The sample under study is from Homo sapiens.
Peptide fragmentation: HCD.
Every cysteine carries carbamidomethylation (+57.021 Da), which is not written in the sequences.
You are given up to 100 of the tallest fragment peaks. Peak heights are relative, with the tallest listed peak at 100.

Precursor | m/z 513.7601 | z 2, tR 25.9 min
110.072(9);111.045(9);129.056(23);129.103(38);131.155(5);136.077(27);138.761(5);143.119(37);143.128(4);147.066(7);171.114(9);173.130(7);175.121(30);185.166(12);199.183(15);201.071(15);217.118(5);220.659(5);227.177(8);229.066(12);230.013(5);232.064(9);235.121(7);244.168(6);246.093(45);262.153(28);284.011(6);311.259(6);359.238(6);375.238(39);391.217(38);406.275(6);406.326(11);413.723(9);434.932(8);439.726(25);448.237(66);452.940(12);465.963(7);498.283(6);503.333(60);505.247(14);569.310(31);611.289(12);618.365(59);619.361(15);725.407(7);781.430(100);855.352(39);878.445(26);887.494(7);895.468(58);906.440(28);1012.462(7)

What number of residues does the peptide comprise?
It has 8 residues.

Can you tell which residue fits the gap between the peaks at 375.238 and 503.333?
The spacing comes out at 128.095. That corresponds to lysine (K), residue mass 128.095.

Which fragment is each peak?
y1: 175.12
y2: 262.15
y3: 375.24
y4: 503.33
y5: 618.37
y6: 781.43
y6(2+): 391.22
y7: 895.47
y7(2+): 448.24
b2: 246.09
y7-NH3: 878.45
y7-NH3(2+): 439.73
b2-NH3: 229.07
parent-NH3(2+): 505.25
Y immonium: 136.08

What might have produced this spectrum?
1. MNYDKLSR | 99%

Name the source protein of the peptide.
ETS domain-containing protein Elk-1 (ELK1, P19419), residues 55 to 62 (shared; other genes: 13).